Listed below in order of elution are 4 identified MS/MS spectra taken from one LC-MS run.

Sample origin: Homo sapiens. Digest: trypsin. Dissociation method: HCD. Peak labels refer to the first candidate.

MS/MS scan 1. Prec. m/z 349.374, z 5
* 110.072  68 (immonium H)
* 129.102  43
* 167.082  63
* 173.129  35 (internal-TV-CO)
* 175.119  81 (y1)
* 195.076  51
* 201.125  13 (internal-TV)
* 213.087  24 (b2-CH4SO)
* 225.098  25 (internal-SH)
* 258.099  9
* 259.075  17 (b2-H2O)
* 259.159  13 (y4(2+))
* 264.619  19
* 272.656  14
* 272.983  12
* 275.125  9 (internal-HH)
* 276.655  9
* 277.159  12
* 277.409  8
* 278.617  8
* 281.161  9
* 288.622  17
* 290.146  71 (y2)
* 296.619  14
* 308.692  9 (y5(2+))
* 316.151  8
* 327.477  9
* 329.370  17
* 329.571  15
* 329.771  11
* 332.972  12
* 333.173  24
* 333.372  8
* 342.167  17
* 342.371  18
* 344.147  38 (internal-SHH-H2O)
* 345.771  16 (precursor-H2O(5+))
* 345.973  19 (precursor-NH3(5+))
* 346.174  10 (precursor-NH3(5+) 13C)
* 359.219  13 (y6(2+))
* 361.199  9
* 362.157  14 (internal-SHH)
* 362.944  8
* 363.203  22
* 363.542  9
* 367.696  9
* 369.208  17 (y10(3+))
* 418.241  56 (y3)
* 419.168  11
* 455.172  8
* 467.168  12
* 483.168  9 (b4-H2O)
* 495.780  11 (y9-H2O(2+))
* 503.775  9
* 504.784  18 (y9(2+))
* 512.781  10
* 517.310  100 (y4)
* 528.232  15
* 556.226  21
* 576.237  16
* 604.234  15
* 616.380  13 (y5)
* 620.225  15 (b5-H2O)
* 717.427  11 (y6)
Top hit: EM(+15.99)SHHPPGHTVVKDR
How sure: confident, 99%
Formula: C73H115N25O23S
Calculated mass: 1741.8318 Da
Share of listed intensity explained: 55%
Residues whose order the peaks leave open: E1-H5, P7-H9

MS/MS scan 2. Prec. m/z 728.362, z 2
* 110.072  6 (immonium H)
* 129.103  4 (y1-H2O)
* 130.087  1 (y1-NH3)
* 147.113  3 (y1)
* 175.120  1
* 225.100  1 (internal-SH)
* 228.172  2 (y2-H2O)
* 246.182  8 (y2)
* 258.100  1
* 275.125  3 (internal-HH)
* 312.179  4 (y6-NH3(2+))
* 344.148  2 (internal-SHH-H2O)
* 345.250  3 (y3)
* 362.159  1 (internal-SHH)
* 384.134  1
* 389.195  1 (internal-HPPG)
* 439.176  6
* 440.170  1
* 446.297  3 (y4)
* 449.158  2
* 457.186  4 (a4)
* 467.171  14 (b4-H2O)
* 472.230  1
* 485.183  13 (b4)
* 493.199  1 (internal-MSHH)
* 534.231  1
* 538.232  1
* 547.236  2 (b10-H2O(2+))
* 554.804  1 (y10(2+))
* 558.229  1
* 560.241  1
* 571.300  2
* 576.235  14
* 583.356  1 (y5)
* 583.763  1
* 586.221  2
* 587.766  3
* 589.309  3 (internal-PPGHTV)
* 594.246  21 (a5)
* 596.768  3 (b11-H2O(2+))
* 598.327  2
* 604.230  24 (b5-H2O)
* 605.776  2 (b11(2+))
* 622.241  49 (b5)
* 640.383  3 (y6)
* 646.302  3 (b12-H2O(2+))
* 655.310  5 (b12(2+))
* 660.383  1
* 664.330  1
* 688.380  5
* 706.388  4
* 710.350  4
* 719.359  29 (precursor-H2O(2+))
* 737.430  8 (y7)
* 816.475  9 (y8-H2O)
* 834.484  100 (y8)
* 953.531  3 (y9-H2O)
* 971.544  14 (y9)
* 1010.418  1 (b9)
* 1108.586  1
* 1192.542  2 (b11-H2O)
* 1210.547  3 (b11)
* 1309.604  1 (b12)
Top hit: EMSHHPPGHTVVK
How sure: confident, 99%
Formula: C63H98N20O18S
Calculated mass: 1454.7089 Da
Share of listed intensity explained: 86%
Residues whose order the peaks leave open: E1-S3

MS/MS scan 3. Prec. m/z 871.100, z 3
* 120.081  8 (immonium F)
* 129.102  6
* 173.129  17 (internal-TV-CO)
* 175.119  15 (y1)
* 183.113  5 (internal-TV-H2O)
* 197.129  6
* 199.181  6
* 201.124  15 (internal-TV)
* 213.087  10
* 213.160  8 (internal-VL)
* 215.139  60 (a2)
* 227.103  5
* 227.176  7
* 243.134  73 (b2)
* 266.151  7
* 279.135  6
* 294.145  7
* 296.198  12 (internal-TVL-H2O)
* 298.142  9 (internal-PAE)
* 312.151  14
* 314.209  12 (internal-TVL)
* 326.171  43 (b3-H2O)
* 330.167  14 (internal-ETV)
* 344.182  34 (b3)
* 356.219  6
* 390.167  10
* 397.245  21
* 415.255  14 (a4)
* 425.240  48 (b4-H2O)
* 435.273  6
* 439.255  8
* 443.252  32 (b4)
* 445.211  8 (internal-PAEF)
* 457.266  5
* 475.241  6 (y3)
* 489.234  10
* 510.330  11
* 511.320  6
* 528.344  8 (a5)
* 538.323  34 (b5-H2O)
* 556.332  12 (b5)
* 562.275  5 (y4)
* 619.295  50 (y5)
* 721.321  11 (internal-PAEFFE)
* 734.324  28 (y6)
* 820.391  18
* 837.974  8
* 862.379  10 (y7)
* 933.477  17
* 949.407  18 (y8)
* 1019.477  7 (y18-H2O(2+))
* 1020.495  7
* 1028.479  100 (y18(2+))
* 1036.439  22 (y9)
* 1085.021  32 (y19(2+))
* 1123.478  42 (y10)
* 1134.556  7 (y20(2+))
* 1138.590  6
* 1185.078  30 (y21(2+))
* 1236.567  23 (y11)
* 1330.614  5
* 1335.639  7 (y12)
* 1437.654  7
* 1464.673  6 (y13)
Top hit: IETVLPAEFFEVLSSSQN(+0.98)GSYHR
How sure: confident, 99%
Formula: C117H175N29O39
Calculated mass: 2610.2602 Da
Share of listed intensity explained: 80%
Residues whose order the peaks leave open: I1-E2, P6-F10, Y21-H22

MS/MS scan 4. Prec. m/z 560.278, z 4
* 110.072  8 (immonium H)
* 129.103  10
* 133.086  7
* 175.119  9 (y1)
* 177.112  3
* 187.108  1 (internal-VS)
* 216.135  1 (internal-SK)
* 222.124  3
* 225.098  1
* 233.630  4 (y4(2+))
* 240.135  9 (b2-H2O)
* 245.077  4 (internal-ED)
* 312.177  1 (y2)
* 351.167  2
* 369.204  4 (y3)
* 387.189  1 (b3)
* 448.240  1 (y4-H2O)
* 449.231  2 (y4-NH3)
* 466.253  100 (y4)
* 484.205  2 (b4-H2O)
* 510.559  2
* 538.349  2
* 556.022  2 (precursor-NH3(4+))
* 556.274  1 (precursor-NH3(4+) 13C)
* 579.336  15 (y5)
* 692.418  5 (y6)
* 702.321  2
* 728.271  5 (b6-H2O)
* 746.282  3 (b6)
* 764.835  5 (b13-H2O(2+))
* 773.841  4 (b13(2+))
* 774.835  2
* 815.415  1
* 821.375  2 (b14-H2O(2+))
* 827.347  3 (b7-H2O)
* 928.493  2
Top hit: EKEDEDVSKEYGHLLPGHR
How sure: fairly confident, 90%
Formula: C96H148N28O34
Calculated mass: 2237.0713 Da
Share of listed intensity explained: 84%
Residues whose order the peaks leave open: E1-E3, D4-D6, V7-H13